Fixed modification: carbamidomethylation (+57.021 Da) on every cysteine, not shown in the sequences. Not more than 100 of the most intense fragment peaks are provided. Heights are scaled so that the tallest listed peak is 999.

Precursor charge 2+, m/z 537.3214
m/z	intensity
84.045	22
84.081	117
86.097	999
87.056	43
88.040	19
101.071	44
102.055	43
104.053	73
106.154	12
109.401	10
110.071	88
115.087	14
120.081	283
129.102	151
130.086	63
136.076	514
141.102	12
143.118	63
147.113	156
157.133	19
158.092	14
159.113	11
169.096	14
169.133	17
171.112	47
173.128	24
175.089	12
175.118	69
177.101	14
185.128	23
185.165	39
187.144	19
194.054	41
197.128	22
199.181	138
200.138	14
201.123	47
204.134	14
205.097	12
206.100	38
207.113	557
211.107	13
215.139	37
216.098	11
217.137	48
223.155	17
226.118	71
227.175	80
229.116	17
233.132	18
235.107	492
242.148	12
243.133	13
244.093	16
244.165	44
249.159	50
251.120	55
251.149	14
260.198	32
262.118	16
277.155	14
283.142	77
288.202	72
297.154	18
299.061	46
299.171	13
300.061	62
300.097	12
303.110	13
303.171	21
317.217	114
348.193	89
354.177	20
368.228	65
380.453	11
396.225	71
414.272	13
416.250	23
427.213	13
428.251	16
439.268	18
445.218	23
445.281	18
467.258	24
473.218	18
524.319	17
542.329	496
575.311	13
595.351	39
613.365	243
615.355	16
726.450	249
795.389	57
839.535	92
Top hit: AYILAPQGLK - firm, 99%
Mods: none | Elemental formula: C51H84N12O13 | Calculated monoisotopic mass: 1072.6281 Da | Matched intensity: 73% | Backbone bonds with an ion: 8 of 9 | Order taken from the database: A1-Y2
Ions assigned: 86.097 -> immonium L/I, 207.113 -> a2, 136.076 -> immonium Y, 542.329 -> y5, 235.107 -> b2, 726.450 -> y7, 613.365 -> y6, 147.113 -> y1, 129.102 -> y1-H2O, 199.181 -> int(IL-CO), 84.081 -> immonium K-NH3, 317.217 -> y3, 839.535 -> y8, 348.193 -> b3, 227.175 -> int(IL), 283.142 -> int(PQG), 396.225 -> int(PQGL), 226.118 -> int(PQ), 130.086 -> y1-NH3, 143.118 -> int(GL-CO), 249.159 -> int(YI-CO), 171.112 -> int(GL), 101.071 -> immonium Q, 260.198 -> y2, 185.128 -> int(LA), 84.045 -> immonium Q-NH3, 354.177 -> int(APQG), 157.133 -> int(LA-CO), 297.154 -> int(APQ), 445.281 -> y4, 428.251 -> y4-NH3, 277.155 -> int(YI), 169.096 -> int(AP), 299.171 -> int(QGL), 141.102 -> int(AP-CO)

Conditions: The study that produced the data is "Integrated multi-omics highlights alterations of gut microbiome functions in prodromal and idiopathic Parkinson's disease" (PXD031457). Sample conditions: organism: human gut metagenome; material: feces. Cleavage enzyme: trypsin. Tandem mass spectra were obtained on Q Exactive HF.